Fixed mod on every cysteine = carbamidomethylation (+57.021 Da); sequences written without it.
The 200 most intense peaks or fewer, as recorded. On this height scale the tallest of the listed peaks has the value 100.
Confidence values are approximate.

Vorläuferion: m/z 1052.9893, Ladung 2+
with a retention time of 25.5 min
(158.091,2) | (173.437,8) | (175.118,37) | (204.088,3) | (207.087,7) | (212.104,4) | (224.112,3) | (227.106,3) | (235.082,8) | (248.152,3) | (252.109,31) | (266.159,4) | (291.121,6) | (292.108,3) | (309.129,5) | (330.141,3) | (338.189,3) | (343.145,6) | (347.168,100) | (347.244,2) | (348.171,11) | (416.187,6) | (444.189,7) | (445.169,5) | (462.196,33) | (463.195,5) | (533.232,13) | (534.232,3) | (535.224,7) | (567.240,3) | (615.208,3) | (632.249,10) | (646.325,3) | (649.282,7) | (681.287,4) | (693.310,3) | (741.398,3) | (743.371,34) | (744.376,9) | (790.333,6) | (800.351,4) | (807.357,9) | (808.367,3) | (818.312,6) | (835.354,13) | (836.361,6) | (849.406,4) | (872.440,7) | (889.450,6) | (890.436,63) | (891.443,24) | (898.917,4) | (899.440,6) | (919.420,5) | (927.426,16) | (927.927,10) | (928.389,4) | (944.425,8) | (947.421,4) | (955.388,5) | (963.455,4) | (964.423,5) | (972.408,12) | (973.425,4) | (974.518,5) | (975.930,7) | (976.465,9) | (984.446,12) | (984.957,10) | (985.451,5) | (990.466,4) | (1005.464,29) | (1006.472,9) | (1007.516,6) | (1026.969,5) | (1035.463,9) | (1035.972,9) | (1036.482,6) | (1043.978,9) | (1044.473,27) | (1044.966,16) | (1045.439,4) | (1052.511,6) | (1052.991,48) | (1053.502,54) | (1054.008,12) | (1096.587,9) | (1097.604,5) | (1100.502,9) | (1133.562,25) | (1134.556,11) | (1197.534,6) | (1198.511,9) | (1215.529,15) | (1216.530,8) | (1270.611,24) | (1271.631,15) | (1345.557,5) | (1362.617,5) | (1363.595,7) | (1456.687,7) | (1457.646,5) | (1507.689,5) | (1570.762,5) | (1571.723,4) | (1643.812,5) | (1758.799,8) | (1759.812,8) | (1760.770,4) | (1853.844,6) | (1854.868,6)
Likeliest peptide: HNGPENWHKDFPIAN(+0.98)GDR - fairly confident
Theoretical neutral mass: 2103.9511 Da; Precursor mass error: +6.1 ppm; Matched intensity: 68%; Bond coverage: 15 of 17; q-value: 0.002; Precursor neutral mass: 2103.964 Da
Assigned peaks: y1-NH3 at 158.091, y1 at 175.118, a2 at 224.112, b2-NH3 at 235.082, b2 at 252.109, internal HK at 266.159, b3-H2O at 291.121, b3-NH3 at 292.108, b3 at 309.129, y3-NH3 at 330.141, y3 at 347.168, y3 isotope at 348.171, y4-H2O at 444.189, y4-NH3 at 445.169, y4 at 462.196, y4 isotope at 463.195, y5 at 533.232, y5 isotope at 534.232, b5 at 535.224, b6-NH3 at 632.249, y6 at 646.325, b6 at 649.282, y7 at 743.371, y7 isotope at 744.376, a7 at 807.357, a7 isotope at 808.367, b7-NH3 at 818.312, b7 at 835.354, b7 isotope at 836.361, y8-H2O at 872.440, y8 at 890.436, y8 isotope at 891.443, y15^2+ at 898.917, y16^2+ at 927.426, y16^2+ isotope at 927.927, b8-NH3 at 955.388, b8 at 972.408, y17-NH3^2+ at 975.930, y17^2+ at 984.446, y9 at 1005.464, y9 isotope at 1006.472, parent-H2O^2+ at 1043.978, parent-NH3^2+ at 1044.473, parent-NH3^2+ isotope at 1044.966, b9 at 1100.502, y10 at 1133.562, y10 isotope at 1134.556, b10-H2O at 1197.534, b10-NH3 at 1198.511, b10 at 1215.529, b10 isotope at 1216.530, y11 at 1270.611, b11-NH3 at 1345.557, b11 at 1362.617, y12 at 1456.687, y13 at 1570.762, b15 at 1758.799, b15 isotope at 1759.812, y16 at 1853.844

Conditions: The sample was obtained from Mus musculus. The sample: material: cerebral cortex; treatment: naive (no nerve injury); fraction: 5. Enzyme: trypsin. The instrument was Orbitrap Fusion, and the fragmentation method was HCD.